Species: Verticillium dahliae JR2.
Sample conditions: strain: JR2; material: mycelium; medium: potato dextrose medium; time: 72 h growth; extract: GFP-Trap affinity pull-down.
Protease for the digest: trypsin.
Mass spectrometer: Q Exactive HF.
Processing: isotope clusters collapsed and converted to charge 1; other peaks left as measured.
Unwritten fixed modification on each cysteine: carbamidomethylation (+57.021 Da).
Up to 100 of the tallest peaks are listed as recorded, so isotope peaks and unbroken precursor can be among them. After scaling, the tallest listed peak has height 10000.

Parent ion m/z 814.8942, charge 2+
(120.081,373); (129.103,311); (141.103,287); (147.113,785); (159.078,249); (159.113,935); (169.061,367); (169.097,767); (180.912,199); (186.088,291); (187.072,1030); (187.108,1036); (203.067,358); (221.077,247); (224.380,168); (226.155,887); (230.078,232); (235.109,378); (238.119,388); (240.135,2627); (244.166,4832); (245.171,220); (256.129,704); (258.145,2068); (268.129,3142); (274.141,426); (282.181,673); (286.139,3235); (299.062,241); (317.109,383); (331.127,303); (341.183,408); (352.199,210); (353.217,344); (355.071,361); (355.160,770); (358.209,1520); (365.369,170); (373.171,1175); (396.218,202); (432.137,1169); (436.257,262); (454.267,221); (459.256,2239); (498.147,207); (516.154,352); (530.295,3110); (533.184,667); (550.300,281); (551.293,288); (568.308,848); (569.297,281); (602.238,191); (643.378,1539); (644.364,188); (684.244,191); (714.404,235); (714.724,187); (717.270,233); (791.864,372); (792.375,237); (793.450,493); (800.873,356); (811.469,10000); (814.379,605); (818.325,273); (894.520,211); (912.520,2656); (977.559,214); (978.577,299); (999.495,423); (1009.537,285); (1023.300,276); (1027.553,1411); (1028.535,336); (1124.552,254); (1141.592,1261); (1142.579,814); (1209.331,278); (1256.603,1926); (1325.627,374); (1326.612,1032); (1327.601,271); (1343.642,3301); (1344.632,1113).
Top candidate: [Acetyl]-GSVSDNDTPALATNPK (prob. 99%)
PTMs: acetylation on the N-terminus | Error: +3.0 ppm | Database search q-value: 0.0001 | Precursor neutral mass: 1627.774 Da | Order taken from the database: G1-S2
Fragment annotation: [(129.103, "y1-H2O"), (141.103, "int(PA-CO)"), (147.113, "y1"), (159.078, "a2"), (159.113, "int(SV-CO)"), (169.061, "b2-H2O"), (169.097, "int(PA)"), (187.072, "b2"), (187.108, "int(SV)"), (203.067, "int(SD)"), (226.155, "y2-H2O"), (230.078, "int(DN)"), (244.166, "y2"), (245.171, "y2 isotope"), (256.129, "int(SVS-H2O)"), (258.145, "a3"), (268.129, "b3-H2O"), (274.141, "int(SVS)"), (282.181, "int(PAL)"), (286.139, "b3"), (317.109, "int(SDN)"), (331.127, "int(NDT)"), (341.183, "y3-NH3"), (353.217, "int(PALA)"), (355.160, "b4-H2O"), (358.209, "y3"), (373.171, "b4"), (432.137, "int(SDND)"), (454.267, "int(PALAT)"), (459.256, "y4"), (530.295, "y5"), (568.308, "int(PALATN)"), (602.238, "b6"), (643.378, "y6"), (714.404, "y7"), (717.270, "b7"), (793.450, "y8-H2O"), (811.469, "y8"), (818.325, "b8"), (894.520, "y9-H2O"), (912.520, "y9"), (1009.537, "y10-H2O"), (1027.553, "y10"), (1124.552, "y11-NH3"), (1141.592, "y11"), (1256.603, "y12"), (1325.627, "y13-H2O"), (1326.612, "y13-NH3"), (1343.642, "y13")]